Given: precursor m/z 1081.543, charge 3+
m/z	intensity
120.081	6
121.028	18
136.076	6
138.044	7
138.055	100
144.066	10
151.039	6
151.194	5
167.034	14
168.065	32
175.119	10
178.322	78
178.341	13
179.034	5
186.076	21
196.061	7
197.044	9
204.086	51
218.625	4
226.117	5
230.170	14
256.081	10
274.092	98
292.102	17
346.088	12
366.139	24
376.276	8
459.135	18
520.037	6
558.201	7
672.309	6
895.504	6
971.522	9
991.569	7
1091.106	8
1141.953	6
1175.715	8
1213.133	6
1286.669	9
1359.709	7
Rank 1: [Acetyl]-ADDDVLFEDVYELC[Carbamidomethyl]EVIGK[TMT6plex]GPFSVVR
How sure: 0.90
PTMs: acetylation on the N-terminus, carbamidomethylation on C14 and a TMT 6/10/11-plex tag on K19
Calculated monoisotopic mass: 3241.6056 Da
Intensity explained: 14%
Cleavages seen: 8 of 25
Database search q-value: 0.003
Protein match: Peripheral plasma membrane protein CASK (CASK, O14936)
Protein's organism: Homo sapiens
Precursor neutral mass: 3241.607 Da
Residues the ladder does not order: A1-D4, E8-D9, V10-E12, L13-I17, G18-V25
Annotation:
mz,ion
120.081,imm F
136.076,imm Y
175.119,y1
230.170,whole tag
459.135,b4
558.201,b5
895.504,y14(2+)
1091.106,y17(2+)
1175.715,y9
1213.133,y19(2+)
1286.669,y20(2+)

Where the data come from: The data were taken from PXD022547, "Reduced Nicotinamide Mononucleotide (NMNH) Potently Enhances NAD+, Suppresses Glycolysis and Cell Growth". The biological source of the sample is Homo sapiens. Sample details: material: cultured cells. Proteolysis was carried out with trypsin. Fragment spectra were generated by HCD and measured on Orbitrap Fusion Lumos.